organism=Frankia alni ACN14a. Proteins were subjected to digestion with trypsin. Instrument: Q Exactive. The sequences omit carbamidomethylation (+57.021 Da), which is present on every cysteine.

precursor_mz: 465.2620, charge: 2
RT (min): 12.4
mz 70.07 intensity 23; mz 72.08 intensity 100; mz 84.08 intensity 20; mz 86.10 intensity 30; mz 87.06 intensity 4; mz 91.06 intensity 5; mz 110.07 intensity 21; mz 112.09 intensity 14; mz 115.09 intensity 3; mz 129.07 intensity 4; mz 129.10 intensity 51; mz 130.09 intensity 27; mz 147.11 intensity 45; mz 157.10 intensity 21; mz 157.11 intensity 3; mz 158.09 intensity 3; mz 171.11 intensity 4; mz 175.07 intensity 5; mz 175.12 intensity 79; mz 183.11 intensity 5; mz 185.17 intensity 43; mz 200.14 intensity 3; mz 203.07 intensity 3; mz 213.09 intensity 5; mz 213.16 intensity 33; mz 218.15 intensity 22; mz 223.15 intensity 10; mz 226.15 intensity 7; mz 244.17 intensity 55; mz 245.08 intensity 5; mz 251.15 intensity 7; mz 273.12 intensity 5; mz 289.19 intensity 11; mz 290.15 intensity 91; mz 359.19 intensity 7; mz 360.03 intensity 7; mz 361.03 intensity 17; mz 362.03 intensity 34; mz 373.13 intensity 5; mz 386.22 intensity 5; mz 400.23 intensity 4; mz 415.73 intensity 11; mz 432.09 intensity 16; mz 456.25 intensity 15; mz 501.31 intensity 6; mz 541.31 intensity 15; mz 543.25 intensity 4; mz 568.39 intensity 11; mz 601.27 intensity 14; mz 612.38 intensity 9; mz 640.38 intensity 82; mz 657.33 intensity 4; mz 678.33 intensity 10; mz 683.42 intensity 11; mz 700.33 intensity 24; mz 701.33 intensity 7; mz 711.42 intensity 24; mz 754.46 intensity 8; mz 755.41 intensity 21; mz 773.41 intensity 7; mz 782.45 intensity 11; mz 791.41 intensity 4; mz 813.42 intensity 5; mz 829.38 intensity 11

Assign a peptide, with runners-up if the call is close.
VLVGRDDR, probability 95%

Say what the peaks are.
imm. V 72.08, imm. L/I 86.10, imm. R-17 112.09, int. VG-28 129.10, int. VG 157.10, y1-18 157.11, y1-17 158.09, y1 175.12, a2 185.17, b2 213.16, y2-17 273.12, y2 290.15, y6^2 359.19, y7^2 415.73, prec-18^2 456.25, y5-17 601.27, a6 612.38, b6 640.38, y6-17 700.33, b7 755.41, y7-17 813.42
Likely interfering peptide: AREIAVAAK/2 at m/z 464.78, with y1 147.11, y2 218.15, y3 289.19, b5 541.31, b7 711.42, b8 782.45